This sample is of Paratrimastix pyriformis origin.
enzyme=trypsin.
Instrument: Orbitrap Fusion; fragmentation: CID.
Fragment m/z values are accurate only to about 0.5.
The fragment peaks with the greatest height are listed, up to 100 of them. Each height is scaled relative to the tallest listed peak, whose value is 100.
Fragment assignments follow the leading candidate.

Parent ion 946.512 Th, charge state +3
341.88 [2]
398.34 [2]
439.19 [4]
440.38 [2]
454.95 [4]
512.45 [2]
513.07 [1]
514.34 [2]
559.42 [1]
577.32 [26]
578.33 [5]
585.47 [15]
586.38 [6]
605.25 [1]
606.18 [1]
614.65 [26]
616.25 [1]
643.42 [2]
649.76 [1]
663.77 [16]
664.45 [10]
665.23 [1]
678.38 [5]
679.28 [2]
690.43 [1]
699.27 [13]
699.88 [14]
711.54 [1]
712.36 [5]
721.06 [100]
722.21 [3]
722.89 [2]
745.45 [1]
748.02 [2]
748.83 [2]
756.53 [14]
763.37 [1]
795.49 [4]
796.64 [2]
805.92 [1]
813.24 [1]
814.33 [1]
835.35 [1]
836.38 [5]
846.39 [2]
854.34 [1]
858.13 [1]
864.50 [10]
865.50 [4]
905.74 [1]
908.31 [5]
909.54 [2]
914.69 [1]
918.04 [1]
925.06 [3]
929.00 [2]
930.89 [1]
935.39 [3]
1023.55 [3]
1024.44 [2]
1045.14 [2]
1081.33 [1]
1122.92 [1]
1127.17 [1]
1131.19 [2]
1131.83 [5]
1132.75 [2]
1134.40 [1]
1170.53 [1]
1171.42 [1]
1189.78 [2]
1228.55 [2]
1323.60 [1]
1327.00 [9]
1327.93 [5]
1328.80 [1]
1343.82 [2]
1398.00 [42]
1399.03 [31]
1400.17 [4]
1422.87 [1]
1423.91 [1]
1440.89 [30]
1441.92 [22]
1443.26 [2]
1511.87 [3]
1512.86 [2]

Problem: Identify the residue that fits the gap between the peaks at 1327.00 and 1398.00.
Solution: The step is 71.00; alanine (A) has residue mass 71.04 and matches it.

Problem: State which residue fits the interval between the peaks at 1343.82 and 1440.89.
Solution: The spacing of 97.07 matches proline (P), whose residue mass is 97.05.

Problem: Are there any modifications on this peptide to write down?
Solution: Yes, it has a TMT 6/10/11-plex tag on the N-terminus.

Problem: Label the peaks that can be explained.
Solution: {"y(5)": 577.32, "y(6) +T": 678.38, "y(8) +SA": 836.38, "y(14)": 1343.82, "y(15) +P": 1440.89, "y(15)++": 721.06, "y(16) +A": 1511.87, "y(16)++": 756.53, "b(5)": 585.47, "b(7) +PL": 795.49, "b(9) +ID": 1023.55, "b(11)++ +FG": 614.65, "b(12) +V": 1327.00, "b(13) +A": 1398.00, "b(13)++": 699.88, "b(6)-H2O": 664.45, "y(5) 13C": 578.33, "b(5) 13C": 586.38, "y(6) 13C": 679.28, "b(7) 13C": 796.64, "b(9) 13C": 1024.44, "b(12) 13C": 1327.93, "b(13) 13C": 1399.03, "y(15) 13C": 1441.92, "y(16) 13C": 1512.86}

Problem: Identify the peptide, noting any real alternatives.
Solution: (tmt)-AAAAAPLIDFGVAPPGGPAQSATPGTFR
ID confidence: 99%
Competing matches: none close